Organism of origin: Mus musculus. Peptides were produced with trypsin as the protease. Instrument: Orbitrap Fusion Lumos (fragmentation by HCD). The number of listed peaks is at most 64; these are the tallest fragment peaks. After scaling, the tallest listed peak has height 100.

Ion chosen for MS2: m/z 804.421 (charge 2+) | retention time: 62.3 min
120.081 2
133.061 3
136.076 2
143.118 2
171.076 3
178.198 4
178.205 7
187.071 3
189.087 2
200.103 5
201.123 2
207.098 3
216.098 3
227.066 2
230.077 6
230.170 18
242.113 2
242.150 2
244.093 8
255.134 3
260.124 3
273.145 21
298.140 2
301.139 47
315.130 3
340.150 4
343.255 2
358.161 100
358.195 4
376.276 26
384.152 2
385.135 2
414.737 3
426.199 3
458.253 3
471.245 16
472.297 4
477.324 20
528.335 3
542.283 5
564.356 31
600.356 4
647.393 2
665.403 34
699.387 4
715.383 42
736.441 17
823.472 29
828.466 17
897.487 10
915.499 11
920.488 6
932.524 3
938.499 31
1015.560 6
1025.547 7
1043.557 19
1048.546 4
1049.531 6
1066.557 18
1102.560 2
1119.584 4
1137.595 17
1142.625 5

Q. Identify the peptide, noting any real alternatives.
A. {"(+229.16)-LEQDISQVTSATS": 0.99}

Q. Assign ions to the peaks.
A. {"207.098": "y2", "343.255": "b1", "472.297": "b2", "600.356": "b3", "715.383": "b4", "828.466": "b5", "915.499": "b6", "1043.557": "b7", "1142.625": "b8", "189.087": "y2-H2O", "260.124": "y3-H2O", "897.487": "b6-H2O", "1025.547": "b7-H2O", "1015.560": "a7", "230.170": "intact tag"}

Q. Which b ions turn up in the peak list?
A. b1, b2, b3, b4, b5, b6, b7 and b8.